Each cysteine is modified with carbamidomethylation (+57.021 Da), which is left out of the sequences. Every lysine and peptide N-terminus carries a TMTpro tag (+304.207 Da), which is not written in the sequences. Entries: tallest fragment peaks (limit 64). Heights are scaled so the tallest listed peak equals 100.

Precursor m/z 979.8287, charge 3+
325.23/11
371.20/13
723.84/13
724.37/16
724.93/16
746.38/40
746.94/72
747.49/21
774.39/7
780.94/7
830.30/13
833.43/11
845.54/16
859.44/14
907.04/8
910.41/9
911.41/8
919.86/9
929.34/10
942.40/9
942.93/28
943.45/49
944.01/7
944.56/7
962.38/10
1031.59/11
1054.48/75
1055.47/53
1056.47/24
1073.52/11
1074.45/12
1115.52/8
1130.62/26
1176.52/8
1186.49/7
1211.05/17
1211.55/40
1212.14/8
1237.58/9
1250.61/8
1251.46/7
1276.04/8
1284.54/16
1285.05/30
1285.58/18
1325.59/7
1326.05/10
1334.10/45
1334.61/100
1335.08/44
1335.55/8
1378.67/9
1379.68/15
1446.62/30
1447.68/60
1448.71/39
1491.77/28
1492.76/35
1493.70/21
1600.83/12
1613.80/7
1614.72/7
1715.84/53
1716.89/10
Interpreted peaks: 371.20 -> y3, 723.84 -> y11(2+), 746.38 -> b11(2+), 910.41 -> y7, 942.93 -> y15(2+), 1054.48 -> b7, 1055.47 -> b7 13C, 1073.52 -> y8, 1211.05 -> b18(2+), 1250.61 -> b9, 1251.46 -> b9 13C, 1284.54 -> b19(2+), 1334.10 -> b20(2+), 1378.67 -> b10, 1446.62 -> y11, 1491.77 -> b11
Peptide matches:
1) TYDANGQPVQLPLYYDNYFVPR (0.90)
Mods: only the fixed ones
Elemental formula: C131[13C]7H198N30[15N]2O39
Intensity explained: 30%

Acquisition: The analysed material came from Streptomyces formicae. Sample details: material: whole-cell biomass; medium: SFM agar; time: 5 days growth. Digestion enzyme: trypsin. The instrument in this experiment was Orbitrap Eclipse; ions were fragmented by CID. Fragment m/z values are accurate only to about 0.5.